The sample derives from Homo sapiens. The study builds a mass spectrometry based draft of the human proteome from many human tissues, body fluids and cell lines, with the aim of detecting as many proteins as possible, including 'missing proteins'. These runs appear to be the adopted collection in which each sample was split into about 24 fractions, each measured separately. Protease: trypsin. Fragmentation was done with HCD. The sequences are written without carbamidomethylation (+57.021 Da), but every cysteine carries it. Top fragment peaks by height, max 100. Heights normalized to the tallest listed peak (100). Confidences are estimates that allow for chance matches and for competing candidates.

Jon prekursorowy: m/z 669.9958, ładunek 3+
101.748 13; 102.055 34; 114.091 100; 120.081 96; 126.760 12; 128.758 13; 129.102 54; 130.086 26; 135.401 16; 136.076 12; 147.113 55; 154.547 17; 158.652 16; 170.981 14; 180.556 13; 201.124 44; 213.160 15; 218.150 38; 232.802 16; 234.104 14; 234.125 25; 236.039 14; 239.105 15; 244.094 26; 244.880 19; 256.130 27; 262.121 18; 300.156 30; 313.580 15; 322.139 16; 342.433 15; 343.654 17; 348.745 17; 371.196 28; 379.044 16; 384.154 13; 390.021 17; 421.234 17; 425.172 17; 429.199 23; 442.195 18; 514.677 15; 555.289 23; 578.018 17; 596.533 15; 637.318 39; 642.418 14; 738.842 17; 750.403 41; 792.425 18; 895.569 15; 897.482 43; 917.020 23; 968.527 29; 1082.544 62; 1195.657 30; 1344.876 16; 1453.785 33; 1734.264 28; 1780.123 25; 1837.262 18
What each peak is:
147.11  y1
421.23  y3
1082.54  y9
256.13  b2
442.20  b4
129.10  y1-H2O
130.09  y1-NH3
239.11  b2-NH3
425.17  b4-NH3
114.09  a1
300.16  internal EGL
429.20  internal EGLE
102.06  Imm-E
120.08  Imm-F
Possible sequences:
1. [Acetyl]-VNEGLEEINAFLTDHHK, probability 90%
Modifications: acetylation on the N-terminus
Monoisotopic mass: 2006.9698 Da
Intensity explained: 37%
Bond coverage: 5 of 16